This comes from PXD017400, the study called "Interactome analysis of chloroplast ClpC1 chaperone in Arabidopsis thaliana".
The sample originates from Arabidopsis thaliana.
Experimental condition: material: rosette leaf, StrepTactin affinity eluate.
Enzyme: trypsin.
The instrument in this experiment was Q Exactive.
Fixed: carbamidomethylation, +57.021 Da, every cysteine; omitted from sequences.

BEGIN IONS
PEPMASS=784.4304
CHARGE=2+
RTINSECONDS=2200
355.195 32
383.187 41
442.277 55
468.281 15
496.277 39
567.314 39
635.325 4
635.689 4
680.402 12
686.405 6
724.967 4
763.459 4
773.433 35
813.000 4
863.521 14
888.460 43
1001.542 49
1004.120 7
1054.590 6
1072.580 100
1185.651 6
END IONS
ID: (pyro)-QTGLIAIDSMIPIGR, 99%
Calculated monoisotopic mass: 1566.8440 Da; Explained intensity: 91%; Backbone bonds with an ion: 7 of 14; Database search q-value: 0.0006; From protein: ATP synthase subunit alpha, chloroplastic (atpA, P56757); Protein positions: 148-162; Residues the ladder does not order: Q1-L4, M10-I11, P12-R15
What each peak is: {"a4": 355.20, "b4": 383.19, "y4": 442.28, "a5": 468.28, "b5": 496.28, "b6": 567.31, "b7": 680.40, "y6": 686.41, "y7": 773.43, "y8": 888.46, "y9": 1001.54, "y10": 1072.58, "y11": 1185.65}